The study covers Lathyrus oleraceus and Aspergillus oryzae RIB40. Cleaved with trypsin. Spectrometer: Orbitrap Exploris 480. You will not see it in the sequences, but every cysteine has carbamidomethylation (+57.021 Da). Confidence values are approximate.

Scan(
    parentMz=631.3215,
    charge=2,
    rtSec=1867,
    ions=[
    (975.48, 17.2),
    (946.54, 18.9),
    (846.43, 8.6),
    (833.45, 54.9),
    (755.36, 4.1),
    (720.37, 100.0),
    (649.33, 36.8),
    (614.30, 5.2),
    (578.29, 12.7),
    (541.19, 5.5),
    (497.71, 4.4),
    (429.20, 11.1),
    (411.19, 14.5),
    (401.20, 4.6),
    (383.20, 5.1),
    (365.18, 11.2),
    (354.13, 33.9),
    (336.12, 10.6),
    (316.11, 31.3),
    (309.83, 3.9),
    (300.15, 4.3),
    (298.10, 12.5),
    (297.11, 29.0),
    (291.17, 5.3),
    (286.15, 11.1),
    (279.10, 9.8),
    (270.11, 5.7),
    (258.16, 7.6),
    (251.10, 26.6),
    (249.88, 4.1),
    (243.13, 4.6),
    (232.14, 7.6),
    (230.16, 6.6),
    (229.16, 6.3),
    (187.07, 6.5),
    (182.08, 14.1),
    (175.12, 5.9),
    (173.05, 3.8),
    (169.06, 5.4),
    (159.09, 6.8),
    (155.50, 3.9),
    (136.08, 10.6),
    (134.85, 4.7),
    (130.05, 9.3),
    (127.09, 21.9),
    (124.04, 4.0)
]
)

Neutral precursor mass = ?
Using (m/z − 1.00728) × 2, the mass is 1260.628 Da.

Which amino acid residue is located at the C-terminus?
That is arginine (R).

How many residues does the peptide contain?
12 residues long.

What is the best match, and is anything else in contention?
EGELIAANTTSR (confidence 99%)

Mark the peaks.
175.12 -> y1 | 578.29 -> y5 | 649.33 -> y6 | 720.37 -> y7 | 833.45 -> y8 | 946.54 -> y9 | 187.07 -> b2 | 316.11 -> b3 | 429.20 -> b4 | 169.06 -> b2-H2O | 298.10 -> b3-H2O | 411.19 -> b4-H2O | 401.20 -> a4 | 243.13 -> internal EL

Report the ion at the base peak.
m/z: 720.37 | Ion: y7 | Description: the last 7 residues (AANTTSR), charge 1+

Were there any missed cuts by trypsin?
No.

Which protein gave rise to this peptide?
DNA, SC011 (AO090011000472, Q2U0E3, Aspergillus oryzae), residues 175 to 186.

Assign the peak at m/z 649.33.
m/z 649.33: y6, the last 6 residues (ANTTSR), charge 1+.